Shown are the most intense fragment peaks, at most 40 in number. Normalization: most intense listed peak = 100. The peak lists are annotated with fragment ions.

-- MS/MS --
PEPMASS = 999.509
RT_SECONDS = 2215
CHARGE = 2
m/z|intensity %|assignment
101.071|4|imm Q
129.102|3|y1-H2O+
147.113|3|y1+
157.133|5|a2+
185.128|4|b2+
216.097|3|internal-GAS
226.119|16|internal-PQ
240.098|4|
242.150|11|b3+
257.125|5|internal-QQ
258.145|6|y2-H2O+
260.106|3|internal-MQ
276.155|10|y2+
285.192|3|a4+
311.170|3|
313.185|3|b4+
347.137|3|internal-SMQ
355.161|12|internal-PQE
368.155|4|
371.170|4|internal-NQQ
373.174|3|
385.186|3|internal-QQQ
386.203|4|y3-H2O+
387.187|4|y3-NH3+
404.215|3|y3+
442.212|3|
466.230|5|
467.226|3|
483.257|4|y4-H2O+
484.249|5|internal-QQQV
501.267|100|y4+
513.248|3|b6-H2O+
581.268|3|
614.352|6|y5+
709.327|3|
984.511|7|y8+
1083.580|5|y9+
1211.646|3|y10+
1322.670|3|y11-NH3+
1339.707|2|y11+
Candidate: ALGASMQQQVNQQIPQEK (confident, 99%)
Chemical formula: C83H140N26O29S
Monoisotopic mass: 1997.0000 Da
Intensity explained: 89%
Protein's organism: Homo sapiens
Cleavage: one end was not made by the enzyme

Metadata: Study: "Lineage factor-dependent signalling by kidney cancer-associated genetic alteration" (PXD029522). Sample source (organism): Homo sapiens. Sample details: material: cells; health: clear cell renal cell carcinoma; treatment: anti-HIF2A pull-down. Protease: trypsin. MS2 spectra: HCD, acquired on Q Exactive.